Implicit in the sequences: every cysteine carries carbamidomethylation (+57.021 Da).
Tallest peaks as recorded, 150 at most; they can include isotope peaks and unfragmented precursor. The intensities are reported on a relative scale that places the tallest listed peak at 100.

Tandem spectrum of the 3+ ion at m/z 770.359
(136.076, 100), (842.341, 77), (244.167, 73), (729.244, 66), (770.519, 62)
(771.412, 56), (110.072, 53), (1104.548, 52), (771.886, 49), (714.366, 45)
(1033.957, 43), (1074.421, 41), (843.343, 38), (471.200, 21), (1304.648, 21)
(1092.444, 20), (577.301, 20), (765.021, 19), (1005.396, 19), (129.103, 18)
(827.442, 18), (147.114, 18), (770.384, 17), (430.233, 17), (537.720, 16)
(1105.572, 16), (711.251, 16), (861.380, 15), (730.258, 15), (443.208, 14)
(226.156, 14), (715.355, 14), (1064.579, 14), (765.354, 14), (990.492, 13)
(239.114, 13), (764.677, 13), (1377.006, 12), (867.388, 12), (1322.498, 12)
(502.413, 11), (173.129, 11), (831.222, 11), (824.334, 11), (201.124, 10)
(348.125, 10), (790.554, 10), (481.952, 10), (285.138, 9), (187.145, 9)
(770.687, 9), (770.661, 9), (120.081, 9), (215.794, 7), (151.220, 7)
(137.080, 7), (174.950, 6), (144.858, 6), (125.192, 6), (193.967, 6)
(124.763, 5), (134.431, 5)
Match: HTEDMDLYSINYLHFGEPK (confidence 99%)
Modified residues: none; Chemical formula: C104H149N25O33S; Residues the ladder does not order: H1-T2, E3-D6, G16-E17
Explained peaks:
y1: 147.11
y2: 244.17
y4: 430.23
y5: 577.30
y6: 714.37
y7: 827.44
y8: 990.49
y9: 1104.55
y11: 1304.65
b2: 239.11
b6: 729.24
b7: 842.34
b8: 1005.40
b9: 1092.44
y1-18: 129.10
y2-18: 226.16
b6-18: 711.25
b7-18: 824.33
b9-18: 1074.42
b9-18^2: 537.72
prec-17^3: 764.68
int SI-28: 173.13
int SI: 201.12
int HF: 285.14
int HFGE: 471.20
immonium H: 110.07
immonium F: 120.08
immonium Y: 136.08
immonium Y iso1: 137.08
b7 iso1: 843.34

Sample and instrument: The sample was taken from Homo sapiens. Fragmentation was done with HCD.